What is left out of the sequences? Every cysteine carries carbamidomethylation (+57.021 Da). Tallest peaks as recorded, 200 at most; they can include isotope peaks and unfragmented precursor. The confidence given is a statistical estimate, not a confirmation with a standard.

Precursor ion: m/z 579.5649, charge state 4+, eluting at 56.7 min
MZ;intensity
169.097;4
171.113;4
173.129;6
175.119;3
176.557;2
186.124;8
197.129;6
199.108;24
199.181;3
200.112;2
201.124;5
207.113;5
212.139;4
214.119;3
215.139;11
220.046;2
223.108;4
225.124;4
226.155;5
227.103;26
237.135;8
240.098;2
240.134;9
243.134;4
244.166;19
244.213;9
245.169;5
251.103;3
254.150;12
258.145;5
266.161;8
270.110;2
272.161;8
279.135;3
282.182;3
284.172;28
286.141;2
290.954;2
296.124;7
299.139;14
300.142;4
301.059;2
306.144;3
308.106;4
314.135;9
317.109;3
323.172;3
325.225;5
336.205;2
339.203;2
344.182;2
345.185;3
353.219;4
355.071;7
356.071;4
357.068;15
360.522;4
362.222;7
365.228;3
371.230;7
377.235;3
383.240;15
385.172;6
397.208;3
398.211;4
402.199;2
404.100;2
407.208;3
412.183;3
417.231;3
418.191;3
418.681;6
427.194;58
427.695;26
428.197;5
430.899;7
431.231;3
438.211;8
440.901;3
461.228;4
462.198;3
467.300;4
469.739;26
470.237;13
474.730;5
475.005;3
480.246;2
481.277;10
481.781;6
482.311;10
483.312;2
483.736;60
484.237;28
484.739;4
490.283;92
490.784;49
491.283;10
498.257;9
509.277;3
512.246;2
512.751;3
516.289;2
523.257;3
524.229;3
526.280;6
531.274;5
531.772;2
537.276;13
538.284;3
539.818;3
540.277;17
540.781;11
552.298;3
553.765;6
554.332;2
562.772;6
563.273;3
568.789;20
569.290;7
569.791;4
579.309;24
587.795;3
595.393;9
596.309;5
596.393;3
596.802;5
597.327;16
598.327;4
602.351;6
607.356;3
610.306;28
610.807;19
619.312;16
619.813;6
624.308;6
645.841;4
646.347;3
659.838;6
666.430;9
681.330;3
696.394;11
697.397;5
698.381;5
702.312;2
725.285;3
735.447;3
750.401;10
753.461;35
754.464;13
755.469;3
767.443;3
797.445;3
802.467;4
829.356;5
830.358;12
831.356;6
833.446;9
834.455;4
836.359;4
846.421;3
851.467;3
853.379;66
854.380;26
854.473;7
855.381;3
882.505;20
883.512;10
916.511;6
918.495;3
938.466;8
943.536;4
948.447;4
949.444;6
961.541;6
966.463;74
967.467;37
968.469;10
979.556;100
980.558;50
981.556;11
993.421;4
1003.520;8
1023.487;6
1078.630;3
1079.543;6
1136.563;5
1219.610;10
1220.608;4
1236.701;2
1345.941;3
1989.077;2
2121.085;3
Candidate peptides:
- KGDHVSGGDIIGTVPESALVVHK (0.99)
Calculated monoisotopic mass: 2314.2281 Da
Error: +1.0 ppm
Matched intensity: 73%
Bonds covered: 18 of 22
Source protein: H(+)-transporting two-sector ATPase (EHI_043010, A0A8U0WNY3)
Protein positions: 135-157
Precursor neutral mass: 2314.230 Da
Order taken from the database: K1-G2, D3-H4, G8-D9, H22-K23
Ions assigned:
mz,ion
979.56,y9
490.28,y9^2
966.46,b10
853.38,b9
483.74,b10^2
427.19,b9^2
980.56,y9 iso1
490.78,y9^2 iso1
967.47,b10 iso1
753.46,y7
484.24,b10^2 iso1
284.17,y2
610.31,b13-H2O^2
227.10,internal PE
854.38,b9 iso1
427.70,b9^2 iso1
199.11,internal PE-CO
568.79,b12^2
882.51,y8
610.81,b13-H2O^2 iso1
540.28,b11^2
619.31,b13^2
597.33,internal PESALV
383.24,y3
537.28,b5
754.46,y7 iso1
254.15,internal IGT-H2O
981.56,y9 iso2
540.78,b11^2 iso1
482.31,y4
883.51,y8 iso1
491.28,y9^2 iso2
481.28,y9-H2O^2
1219.61,b13-H2O
968.47,b10 iso2
498.26,internal PESAL
666.43,y6
240.13,internal GTV-H2O
595.39,y5
314.14,internal PES
266.16,y2-H2O
237.14,internal HV
938.47,a10
272.16,internal IGT
438.21,b4
186.12,b2
569.29,b12^2 iso1
296.12,internal PES-H2O
371.23,internal IGTV
659.84,b14-H2O^2
949.44,b10-NH3
173.13,internal TV-CO
619.81,b13^2 iso1
197.13,internal VP
1079.54,b11
418.68,b9-NH3^2
481.78,y9-H2O^2 iso1
385.17,internal PESA
961.54,y9-H2O
624.31,b6
428.20,b9^2 iso2
201.12,internal TV
474.73,b10-H2O^2
1136.56,b12
258.15,internal GTV
531.27,b11-H2O^2
569.79,b12^2 iso2
598.33,internal PESALV iso1
836.36,b9-NH3
171.11,internal IG
948.45,b10-H2O
484.74,b10^2 iso2
360.52,b11^3
1220.61,b13-H2O iso1
169.10,b2-NH3
681.33,b7
538.28,b5 iso1
735.45,y7-H2O
418.19,b9-H2O^2
855.38,b9 iso2
755.47,y7 iso2
596.39,y5 iso1
377.24,y7^2
539.82,y10^2
1078.63,y10
317.11,internal SGGD
365.23,y3-H2O
1236.70,y12
531.77,b11-H2O^2 iso1
286.14,internal GDI
200.11,internal PE-CO iso1
483.31,y4 iso1
336.21,internal VVH

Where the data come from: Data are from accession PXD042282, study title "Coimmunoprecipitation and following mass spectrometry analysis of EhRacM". Source species: Entamoeba histolytica HM-1:IMSS. Sample conditions: strain: HM-1:IMSS; material: trophozoites; genotype: HA-EhRacM overexpression; treatment: DSP crosslinking; medium: BIS medium; extract: anti-HA co-immunoprecipitation eluate. Digested with trypsin. Note that the instrument was Orbitrap Fusion Lumos.